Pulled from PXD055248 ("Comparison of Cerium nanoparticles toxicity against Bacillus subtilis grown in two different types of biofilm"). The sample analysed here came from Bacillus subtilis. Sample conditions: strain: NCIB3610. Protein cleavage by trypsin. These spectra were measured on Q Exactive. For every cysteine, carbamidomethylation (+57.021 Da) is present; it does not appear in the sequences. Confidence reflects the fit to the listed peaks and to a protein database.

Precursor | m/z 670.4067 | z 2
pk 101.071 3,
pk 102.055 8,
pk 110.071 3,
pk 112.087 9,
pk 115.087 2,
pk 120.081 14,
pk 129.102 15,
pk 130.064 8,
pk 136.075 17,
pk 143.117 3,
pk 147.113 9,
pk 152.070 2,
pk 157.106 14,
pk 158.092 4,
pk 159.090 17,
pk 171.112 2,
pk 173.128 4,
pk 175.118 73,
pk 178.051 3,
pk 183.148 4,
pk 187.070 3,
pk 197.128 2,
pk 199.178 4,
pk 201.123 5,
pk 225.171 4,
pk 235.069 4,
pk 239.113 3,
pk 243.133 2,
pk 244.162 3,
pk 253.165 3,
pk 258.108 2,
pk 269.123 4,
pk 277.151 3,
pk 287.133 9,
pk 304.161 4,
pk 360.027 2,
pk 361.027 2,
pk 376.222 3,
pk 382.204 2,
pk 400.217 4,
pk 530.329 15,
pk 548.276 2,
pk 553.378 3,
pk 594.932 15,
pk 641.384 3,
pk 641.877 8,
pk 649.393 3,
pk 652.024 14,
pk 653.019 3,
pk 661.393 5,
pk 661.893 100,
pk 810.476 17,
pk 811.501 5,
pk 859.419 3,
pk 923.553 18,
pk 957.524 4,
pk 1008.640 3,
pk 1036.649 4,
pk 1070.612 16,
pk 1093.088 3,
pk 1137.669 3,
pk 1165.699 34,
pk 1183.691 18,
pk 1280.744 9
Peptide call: RLLGLQEIIER (near certain, 99%)
Modified residues: none | Formula: C59H106N18O17 | Backbone bonds with an ion: 8 of 10 | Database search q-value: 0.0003 | Taxon: Bacillus subtilis | Precursor neutral mass: 1338.799 Da | Residues whose order the peaks leave open: G4-L5, Q6-E7
Assigned peaks: 101.071: imm(Q) | 102.055: imm(E) | 112.087: imm(R-NH3) | 143.117: int. LG-CO | 157.106: y1-H2O | 158.092: y1-NH3 | 171.112: int. LG | 175.118: y1 | 243.133: int. EI | 253.165: b2-NH3 | 258.108: int. QE | 287.133: y2-NH3 | 304.161: y2 | 400.217: y3-NH3 | 530.329: y4 | 553.378: b5 | 661.393: prec-H2O^2 | 661.893: prec-NH3^2 | 810.476: b7 | 923.553: b8 | 957.524: y8 | 1036.649: b9 | 1070.612: y9 | 1165.699: b10 | 1183.691: y10